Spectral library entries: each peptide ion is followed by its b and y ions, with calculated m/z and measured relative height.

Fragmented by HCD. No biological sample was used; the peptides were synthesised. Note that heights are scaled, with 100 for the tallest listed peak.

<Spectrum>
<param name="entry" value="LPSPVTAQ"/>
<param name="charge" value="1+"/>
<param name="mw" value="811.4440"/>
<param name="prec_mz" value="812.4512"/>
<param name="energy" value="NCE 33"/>
<Mz>147.076 211.144 218.114 298.176 319.161 395.229 494.297 515.282 595.345 602.314 666.382 699.367</Mz>
<intensity>35 27 11 64 27 12 38 100 16 10 22 21</intensity>
<assignment>"y1" "b2" "y2" "b3" "y3" "b4" "b5" "y5" "b6" "y6" "b7" "y7"</assignment>
</Spectrum>

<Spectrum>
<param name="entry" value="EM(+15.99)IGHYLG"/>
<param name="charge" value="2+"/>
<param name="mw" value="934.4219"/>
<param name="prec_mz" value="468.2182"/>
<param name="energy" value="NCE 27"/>
<Mz>189.123 277.085 292.628 330.179 352.187 374.160 403.697 430.702 489.246 546.267 659.351 747.313 806.387</Mz>
<intensity>30 28 3 9 9 31 10 10 13 100 90 22 4</intensity>
<assignment>"y2" "b2" "b5^2+" "y6^2+" "y3" "b6^2+" "y7^2+" "b7^2+" "y4" "y5" "y6" "b6" "y7"</assignment>
</Spectrum>

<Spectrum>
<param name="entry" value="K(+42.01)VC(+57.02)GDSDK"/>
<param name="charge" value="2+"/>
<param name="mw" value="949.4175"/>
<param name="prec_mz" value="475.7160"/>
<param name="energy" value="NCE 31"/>
<Mz>147.113 270.181 349.172 521.220 681.251 780.319</Mz>
<intensity>18 17 17 19 100 23</intensity>
<assignment>"y1" "b2" "y3" "y5" "y6" "y7"</assignment>
</Spectrum>